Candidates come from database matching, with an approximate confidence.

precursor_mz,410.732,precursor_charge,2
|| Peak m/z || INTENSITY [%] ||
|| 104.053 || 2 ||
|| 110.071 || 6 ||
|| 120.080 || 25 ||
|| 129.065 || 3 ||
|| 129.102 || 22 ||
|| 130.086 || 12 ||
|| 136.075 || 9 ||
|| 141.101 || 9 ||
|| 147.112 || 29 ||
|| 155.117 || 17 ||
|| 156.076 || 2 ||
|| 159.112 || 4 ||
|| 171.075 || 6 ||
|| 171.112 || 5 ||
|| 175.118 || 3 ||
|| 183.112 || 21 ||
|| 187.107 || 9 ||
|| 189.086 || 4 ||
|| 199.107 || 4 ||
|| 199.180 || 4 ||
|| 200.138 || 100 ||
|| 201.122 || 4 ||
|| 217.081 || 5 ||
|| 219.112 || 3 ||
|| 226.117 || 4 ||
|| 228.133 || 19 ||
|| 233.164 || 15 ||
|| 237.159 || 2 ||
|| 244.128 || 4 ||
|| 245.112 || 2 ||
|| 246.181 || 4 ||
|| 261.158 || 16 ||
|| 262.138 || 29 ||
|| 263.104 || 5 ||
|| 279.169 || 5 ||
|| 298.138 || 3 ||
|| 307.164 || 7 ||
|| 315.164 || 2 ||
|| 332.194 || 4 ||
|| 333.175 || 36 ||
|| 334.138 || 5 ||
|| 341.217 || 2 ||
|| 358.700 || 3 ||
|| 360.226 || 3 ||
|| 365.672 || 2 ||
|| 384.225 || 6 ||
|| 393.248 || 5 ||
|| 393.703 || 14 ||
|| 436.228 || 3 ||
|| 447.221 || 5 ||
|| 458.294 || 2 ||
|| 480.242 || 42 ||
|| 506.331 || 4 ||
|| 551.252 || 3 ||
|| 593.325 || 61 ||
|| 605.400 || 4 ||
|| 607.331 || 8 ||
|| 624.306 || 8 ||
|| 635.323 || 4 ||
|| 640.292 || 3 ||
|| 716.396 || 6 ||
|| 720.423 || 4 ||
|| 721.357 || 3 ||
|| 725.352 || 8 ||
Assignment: NILFADK
Match confidence: secure, 98%
Modifications: none
Elemental formula: C38H61N9O11
Calculated monoisotopic mass: 819.4491 Da
Bonds covered: 5 of 6
Precursor neutral mass: 819.449 Da
Residues whose order the peaks leave open: N1-I2
Peaks accounted for: 120.08: imm. F, 129.10: y1-H2O, 130.09: y1-NH3, 147.11: y1, 200.14: a2, 219.11: internal FA, 228.13: b2, 233.16: internal LF-CO, 244.13: y2-H2O, 245.11: y2-NH3, 261.16: internal LF, 262.14: y2, 315.16: y3-H2O, 332.19: internal LFA, 333.18: y3, 334.14: internal FAD, 341.22: b3, 447.22: internal LFAD, 480.24: y4, 593.33: y5

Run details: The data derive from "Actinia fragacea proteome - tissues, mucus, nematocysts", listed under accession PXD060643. Source species: Actinia fragacea. The digestion used trypsin. Instrument of acquisition: Q Exactive HF.